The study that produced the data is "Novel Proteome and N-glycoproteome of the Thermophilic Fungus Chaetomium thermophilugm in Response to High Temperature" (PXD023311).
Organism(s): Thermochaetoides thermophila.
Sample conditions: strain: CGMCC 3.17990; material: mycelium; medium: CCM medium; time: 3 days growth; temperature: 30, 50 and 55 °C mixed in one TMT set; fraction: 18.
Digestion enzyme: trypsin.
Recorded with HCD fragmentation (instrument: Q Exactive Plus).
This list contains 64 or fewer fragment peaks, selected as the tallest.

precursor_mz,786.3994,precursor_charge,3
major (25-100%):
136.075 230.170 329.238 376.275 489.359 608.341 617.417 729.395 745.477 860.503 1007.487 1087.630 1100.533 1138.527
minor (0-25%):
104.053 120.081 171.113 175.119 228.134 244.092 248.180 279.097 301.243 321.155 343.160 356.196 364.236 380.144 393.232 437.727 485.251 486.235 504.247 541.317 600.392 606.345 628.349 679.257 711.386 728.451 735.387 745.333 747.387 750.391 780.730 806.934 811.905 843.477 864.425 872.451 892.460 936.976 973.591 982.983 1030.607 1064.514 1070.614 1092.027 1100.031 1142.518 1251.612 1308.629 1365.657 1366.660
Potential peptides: {"[+229.1629]-YGGVEEYDK[+229.1629]IMEFYR": "99%"}
Chemical formula: C103[13C]8H163N21[15N]2O31S
Error: -2.2 ppm
Matched intensity: 26%
Bonds covered: 10 of 14
Peak annotations: imm M (104.053), imm F (120.081), imm Y (136.075), y1 (175.119), cleaved tag (230.170), y2-17 (321.155), internal GGVE (343.160), b1 (393.232), y3 (485.251), b4 (606.345), y7^2+ (608.341), b5 (735.387), y5 (745.333), y9^2+ (747.387), b9^2+ (750.391), prec-17^3+ (780.730), b10^2+ (806.934), y10^2+ (811.905), b6 (864.425), b11^2+ (872.451), b12^2+ (936.976), y14^2+ (982.983), b8 (1142.518)